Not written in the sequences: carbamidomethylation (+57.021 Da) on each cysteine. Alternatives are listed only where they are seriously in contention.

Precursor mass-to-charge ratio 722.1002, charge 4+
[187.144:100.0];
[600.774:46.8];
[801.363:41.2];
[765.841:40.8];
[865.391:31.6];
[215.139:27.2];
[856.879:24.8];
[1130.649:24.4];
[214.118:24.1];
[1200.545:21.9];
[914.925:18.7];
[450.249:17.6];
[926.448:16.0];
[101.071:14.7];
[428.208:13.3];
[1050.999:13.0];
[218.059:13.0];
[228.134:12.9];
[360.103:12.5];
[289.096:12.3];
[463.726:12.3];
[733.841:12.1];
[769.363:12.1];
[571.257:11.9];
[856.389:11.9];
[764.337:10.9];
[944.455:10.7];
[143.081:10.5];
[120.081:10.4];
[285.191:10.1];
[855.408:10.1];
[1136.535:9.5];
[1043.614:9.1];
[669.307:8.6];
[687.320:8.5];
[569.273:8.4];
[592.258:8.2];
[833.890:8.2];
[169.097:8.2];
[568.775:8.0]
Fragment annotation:
* 450.249 = y3
* 1200.545 = y10
* 600.774 = y10++
* 765.841 = y13++
* 801.363 = y14++
* 865.391 = y15++
* 914.925 = y16++
* 215.139 = b2
* 687.320 = b6
* 944.455 = b9
* 568.775 = y10-CH4SO++
* 592.258 = y10-NH3++
* 733.841 = y13-CH4SO++
* 769.363 = y14-CH4SO++
* 856.389 = y15-H2O++
* 856.879 = y15-NH3++
* 669.307 = b6-H2O
* 855.408 = b8-H2O
* 926.448 = b9-H2O
* 187.144 = a2
* 218.059 = GC internal
* 228.134 = VQ internal
* 289.096 = AGC internal
* 360.103 = EDD internal
* 101.071 = immonium Q
* 569.273 = y10-CH4SO++ M+1
Matches:
1) TIEDDLVSALVQAGCIPENHGTDM[+15.9949]RK - 90%
Formula: C119H197N35O44S2
Calculated monoisotopic mass: 2884.3695 Da
Error: +0.8 ppm
Matched intensity: 76%
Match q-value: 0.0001
Source protein: Pseudouridylate synthase 1 homolog (Pus1, Q9WU56)
Species: Mus musculus
Observed mass: 2884.372 Da

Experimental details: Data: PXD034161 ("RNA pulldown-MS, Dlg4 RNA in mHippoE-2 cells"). organism=Mus musculus. Sample conditions: strain: mHippoE-2; material: hippocampal cell line lysate; extract: RNA pulldown, streptavidin-agarose, biotin elution. The protease used was trypsin. The mass spectrometer was Q Exactive HF.